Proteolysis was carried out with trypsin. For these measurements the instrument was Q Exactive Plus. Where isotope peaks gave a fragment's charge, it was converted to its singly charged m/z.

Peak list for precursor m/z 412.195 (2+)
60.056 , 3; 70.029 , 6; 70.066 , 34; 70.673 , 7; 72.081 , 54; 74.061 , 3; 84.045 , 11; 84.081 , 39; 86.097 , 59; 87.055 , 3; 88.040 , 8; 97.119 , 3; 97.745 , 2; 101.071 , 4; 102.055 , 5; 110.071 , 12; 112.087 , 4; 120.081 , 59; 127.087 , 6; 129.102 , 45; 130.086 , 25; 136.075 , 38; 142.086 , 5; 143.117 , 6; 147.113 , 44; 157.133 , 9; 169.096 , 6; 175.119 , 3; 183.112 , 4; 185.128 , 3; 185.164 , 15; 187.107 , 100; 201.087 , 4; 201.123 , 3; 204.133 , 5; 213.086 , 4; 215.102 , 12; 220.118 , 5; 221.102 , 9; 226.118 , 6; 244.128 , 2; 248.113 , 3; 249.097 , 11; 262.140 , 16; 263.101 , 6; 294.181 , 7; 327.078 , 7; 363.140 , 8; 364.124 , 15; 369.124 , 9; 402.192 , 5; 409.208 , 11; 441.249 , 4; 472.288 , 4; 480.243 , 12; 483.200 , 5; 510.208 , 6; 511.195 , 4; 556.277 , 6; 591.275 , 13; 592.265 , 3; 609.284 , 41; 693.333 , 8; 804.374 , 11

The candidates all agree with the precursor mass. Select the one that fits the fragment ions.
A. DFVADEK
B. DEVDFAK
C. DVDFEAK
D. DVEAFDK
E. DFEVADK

It's D: DVEAFDK. The number of matched b and y ions is 2 for A, 2 for B, 3 for C, 6 for D and 3 for E.

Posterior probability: 0.99
Annotation: 147.113 = y1, 262.140 = y2, 409.208 = y3, 480.243 = y4, 609.284 = y5, 215.102 = b2, 129.102 = y1-H2O, 130.086 = y1-NH3, 244.128 = y2-H2O, 591.275 = y5-H2O, 592.265 = y5-NH3, 88.040 = a1, 187.107 = a2, 201.087 = int EA, 263.101 = int FD, 72.081 = V immonium, 84.045 = E-H2O immonium, 84.081 = K-NH3 immonium, 102.055 = E immonium, 120.081 = F immonium